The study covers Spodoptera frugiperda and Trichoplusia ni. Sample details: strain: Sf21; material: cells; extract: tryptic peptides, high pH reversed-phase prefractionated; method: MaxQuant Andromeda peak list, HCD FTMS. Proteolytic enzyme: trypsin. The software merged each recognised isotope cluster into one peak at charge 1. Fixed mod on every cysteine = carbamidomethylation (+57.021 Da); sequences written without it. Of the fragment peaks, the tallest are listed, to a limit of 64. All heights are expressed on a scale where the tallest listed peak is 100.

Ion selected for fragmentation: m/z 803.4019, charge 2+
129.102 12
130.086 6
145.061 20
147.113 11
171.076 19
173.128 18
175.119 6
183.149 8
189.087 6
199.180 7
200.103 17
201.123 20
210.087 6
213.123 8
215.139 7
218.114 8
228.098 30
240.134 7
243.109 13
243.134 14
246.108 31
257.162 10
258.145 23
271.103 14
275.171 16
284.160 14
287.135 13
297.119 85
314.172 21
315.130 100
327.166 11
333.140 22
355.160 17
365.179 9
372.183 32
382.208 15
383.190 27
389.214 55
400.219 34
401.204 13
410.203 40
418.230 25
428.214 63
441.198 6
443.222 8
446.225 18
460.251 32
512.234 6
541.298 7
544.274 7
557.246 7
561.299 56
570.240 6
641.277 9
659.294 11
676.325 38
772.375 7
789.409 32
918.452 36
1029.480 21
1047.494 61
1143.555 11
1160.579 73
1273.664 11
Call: SGTSIIEELDTANQK
Assignment confidence: firm
Modifications: none; Chemical formula: C66H112N18O28; Cleavages seen: 13 of 14; Protein: Ribosomal RNA processing protein 1 homolog (LOC118280396, A0A9R0E2L4); Measured neutral mass: 1604.789 Da; Order not fixed by the main ion series: S1-G2
Interpreted peaks: y1-H2O at 129.102 | y1-NH3 at 130.086 | b2 at 145.061 | y1 at 147.113 | TS-H2O internal at 171.076 | SI-CO internal at 173.128 | TS internal at 189.087 | SI internal at 201.123 | IE-CO internal at 215.139 | a3 at 218.114 | b3-H2O at 228.098 | NQ internal at 243.109 | IE internal at 243.134 | b3 at 246.108 | y2-H2O at 257.162 | y2-NH3 at 258.145 | y2 at 275.171 | TAN internal at 287.135 | b4-H2O at 315.130 | b4 at 333.140 | y3 at 389.214 | LDTA internal at 401.204 | a5 at 418.230 | b5-H2O at 428.214 | y4-NH3 at 443.222 | b5 at 446.225 | y4 at 460.251 | b6-H2O at 541.298 | y5-NH3 at 544.274 | y5 at 561.299 | y6-NH3 at 659.294 | y6 at 676.325 | y7 at 789.409 | y8 at 918.452 | y9-H2O at 1029.480 | y9 at 1047.494 | y10-NH3 at 1143.555 | y10 at 1160.579 | y11 at 1273.664